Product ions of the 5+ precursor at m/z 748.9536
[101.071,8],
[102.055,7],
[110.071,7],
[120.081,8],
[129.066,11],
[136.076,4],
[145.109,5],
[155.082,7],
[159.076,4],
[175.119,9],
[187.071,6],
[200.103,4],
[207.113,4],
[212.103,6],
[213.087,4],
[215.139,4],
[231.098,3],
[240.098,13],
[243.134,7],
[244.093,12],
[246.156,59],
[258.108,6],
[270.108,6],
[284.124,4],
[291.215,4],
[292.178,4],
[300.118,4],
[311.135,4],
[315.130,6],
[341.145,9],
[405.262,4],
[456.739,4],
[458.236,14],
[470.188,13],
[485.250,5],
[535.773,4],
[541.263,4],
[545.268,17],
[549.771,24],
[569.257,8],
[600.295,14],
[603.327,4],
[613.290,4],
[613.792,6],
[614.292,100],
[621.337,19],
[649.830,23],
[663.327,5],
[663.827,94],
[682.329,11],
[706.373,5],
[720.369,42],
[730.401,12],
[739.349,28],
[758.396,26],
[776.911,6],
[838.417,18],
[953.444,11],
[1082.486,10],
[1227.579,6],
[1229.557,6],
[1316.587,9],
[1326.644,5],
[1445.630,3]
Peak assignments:
175.119  y1 +R
246.156  y2 +A
458.236  y4 +PD
545.268  y5 +S
682.329  y6 +H
739.349  y7 +G
838.417  y8 +V
953.444  y9 +D
1082.486  y10 +E
1229.557  y11 +F
1316.587  y12 +S
1445.630  y13 +E
292.178  b1 +(+144.10)-F
405.262  b2 +L
621.337  b4 +SE
758.396  b5 +H
456.739  b7²⁺ +PG
485.250  b8²⁺ +G
549.771  b9²⁺ +E
1227.579  b10 +E
614.292  b10²⁺
1326.644  b11 +V
663.827  b11²⁺
720.369  b12²⁺ +L
776.911  b13²⁺ +L
603.327  b4-H2O
730.401  a5
129.066  int. AG
155.082  int. PG
159.076  int. GE-CO
187.071  int. GE
200.103  int. QA
212.103  int. PGG
213.087  int. PD
215.139  int. LE-CO
231.098  int. TE
240.098  int. EQ-H2O
243.134  int. LE
244.093  int. GGE
258.108  int. EQ
284.124  int. PDA
300.118  int. SPD
315.130  int. AGAD
341.145  int. PGGE
470.188  int. PGGEE
569.257  int. PGGEEV
101.071  imm. Q
102.055  imm. E
110.071  imm. H
120.081  imm. F
145.109  whole tag
Assignment: (+144.10)-FLSEHPGGEEVLLEQAGADATESFEDVGHSPDAR, very high
Mass error: -1.2 ppm | Intensity explained: 89% | Bonds covered: 23 of 33 | Protein: Cytochrome b5 type B (Cyb5b, Q9CQX2) | Position in protein: 51-84 | Neutral mass: 3739.732 Da | Order taken from the database: S3-E4, P6-G7, E14-T21, P31-D32

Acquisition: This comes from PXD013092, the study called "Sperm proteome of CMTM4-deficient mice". Source species: Mus musculus. Digestion of the proteins employed trypsin. For these measurements the instrument was Q Exactive.